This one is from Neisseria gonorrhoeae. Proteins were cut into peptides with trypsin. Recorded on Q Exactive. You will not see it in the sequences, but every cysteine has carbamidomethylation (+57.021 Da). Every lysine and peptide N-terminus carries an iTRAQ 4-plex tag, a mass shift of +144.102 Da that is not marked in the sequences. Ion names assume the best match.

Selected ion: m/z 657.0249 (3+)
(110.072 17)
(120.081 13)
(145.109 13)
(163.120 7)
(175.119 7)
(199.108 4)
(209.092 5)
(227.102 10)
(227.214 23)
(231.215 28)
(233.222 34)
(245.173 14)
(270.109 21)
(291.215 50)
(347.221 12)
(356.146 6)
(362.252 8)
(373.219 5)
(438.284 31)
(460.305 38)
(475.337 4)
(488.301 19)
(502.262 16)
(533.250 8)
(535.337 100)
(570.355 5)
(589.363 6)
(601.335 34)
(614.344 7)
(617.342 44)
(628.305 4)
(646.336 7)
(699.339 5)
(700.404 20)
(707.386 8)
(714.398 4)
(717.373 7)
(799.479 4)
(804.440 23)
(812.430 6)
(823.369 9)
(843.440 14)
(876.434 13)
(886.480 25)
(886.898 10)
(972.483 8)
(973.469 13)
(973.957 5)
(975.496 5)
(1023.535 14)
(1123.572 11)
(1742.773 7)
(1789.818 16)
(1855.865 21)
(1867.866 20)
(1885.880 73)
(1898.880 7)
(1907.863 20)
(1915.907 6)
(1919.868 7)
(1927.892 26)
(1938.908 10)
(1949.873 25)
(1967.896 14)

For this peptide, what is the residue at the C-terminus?
Arginine (R)

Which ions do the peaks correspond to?
175.119 y1 +R | 886.480 y8 | 1023.535 y9 +H | 373.219 b2 +ID | 502.262 b3 +E | 601.335 b4 +V | 700.404 b5 +V | 799.479 b6 +V | 699.339 y6-NH3 | 812.430 y7-NH3 | 110.072 imm. H | 120.081 imm. F | 145.109 intact tag

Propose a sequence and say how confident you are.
{"IDEVVVFHGLDQANIR": 0.99}

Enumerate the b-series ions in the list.
b2, b3, b4, b5 and b6.

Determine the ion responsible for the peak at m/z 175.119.
The m/z 175.119 peak is y1, meaning the last residue (R), charge 1+.